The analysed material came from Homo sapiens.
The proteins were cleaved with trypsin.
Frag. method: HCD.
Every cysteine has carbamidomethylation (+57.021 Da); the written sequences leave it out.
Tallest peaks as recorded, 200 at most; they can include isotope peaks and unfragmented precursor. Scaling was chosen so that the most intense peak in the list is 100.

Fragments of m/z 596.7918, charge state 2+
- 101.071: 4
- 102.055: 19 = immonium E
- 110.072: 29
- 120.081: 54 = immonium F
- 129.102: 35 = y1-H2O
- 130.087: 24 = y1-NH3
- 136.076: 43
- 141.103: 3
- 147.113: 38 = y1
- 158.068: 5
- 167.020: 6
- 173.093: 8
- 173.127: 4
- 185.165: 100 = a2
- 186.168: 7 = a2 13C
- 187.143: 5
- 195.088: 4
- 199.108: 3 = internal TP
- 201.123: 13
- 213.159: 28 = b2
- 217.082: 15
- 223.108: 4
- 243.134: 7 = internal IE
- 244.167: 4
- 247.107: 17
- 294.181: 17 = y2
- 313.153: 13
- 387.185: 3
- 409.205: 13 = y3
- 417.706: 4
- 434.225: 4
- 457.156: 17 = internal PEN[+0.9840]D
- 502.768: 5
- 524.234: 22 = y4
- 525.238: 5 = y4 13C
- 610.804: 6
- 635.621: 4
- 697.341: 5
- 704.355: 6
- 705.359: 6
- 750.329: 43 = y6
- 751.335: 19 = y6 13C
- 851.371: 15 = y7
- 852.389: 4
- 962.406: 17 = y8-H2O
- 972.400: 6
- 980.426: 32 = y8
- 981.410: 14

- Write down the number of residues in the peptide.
  Residues: 10.

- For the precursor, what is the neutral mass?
  Multiplying (m/z − 1.00728) by 2 gives a neutral mass of 1191.569 Da.

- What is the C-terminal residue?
  Lysine (K).

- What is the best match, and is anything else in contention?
  VIETPEN[+0.9840]DFK (0.99)

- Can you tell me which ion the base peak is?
  Peak at m/z 185.165, assigned a2: the first 2 residues (VI), charge 1+, minus CO.